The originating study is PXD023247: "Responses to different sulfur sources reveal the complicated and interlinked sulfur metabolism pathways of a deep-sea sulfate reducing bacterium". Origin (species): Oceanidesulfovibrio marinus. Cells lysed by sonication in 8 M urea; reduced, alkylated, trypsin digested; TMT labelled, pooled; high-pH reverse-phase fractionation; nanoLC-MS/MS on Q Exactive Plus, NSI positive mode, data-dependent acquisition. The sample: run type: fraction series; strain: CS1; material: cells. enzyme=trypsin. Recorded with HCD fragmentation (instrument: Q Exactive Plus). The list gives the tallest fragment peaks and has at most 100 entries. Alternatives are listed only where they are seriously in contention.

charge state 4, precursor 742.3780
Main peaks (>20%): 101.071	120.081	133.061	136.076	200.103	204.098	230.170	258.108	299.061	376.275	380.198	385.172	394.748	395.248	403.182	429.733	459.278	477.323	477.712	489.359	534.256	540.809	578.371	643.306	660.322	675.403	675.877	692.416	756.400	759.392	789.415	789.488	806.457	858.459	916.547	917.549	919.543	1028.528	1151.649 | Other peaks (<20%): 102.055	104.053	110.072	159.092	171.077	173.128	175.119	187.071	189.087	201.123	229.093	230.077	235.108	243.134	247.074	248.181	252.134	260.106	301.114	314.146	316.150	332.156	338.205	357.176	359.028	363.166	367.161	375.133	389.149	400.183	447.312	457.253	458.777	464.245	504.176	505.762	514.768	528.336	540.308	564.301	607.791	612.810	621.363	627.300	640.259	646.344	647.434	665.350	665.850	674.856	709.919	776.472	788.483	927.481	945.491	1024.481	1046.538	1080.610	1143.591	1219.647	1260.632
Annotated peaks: 101.071 imm. Q | 102.055 imm. E | 104.053 imm. M | 230.170 tag ion | 301.114 DNA internal | 316.150 TVD internal | 357.176 QEV internal | 375.133 DMQ internal | 376.275 y_1+ | 389.149 MQE internal | 400.183 VDNA internal | 403.182 STVD internal | 477.323 y_2+ | 504.176 DMQE internal | 578.371 y_3+ | 660.322 b_4+ | 692.416 y_4+ | 759.392 b_5+ | 806.457 y_5+ | 858.459 b_6+ | 919.543 y_6+ | 927.481 b_7-H2O+ | 945.491 b_7+ | 1028.528 b_8-H2O+ | 1046.538 b_8+ | 1219.647 y_9+ | 1260.632 b_10+
Interpretation: (+229.16)-PSMDVVSTVDMQEVDNAINNTTK(+229.16) (confidence 99%)
Molecular formula: C118[13C]8H210N30[15N]2O45S2
Calculated mass: 2965.4778 Da
Error: +1.7 ppm
Share of listed intensity explained: 38%
Cleavages seen: 13 of 22
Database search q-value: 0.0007
Source protein: Nucleotide-binding protein DQK91_17750 (DQK91_17750, A0A6P1ZDF2)
Location: 2-24
Neutral mass: 2965.483 Da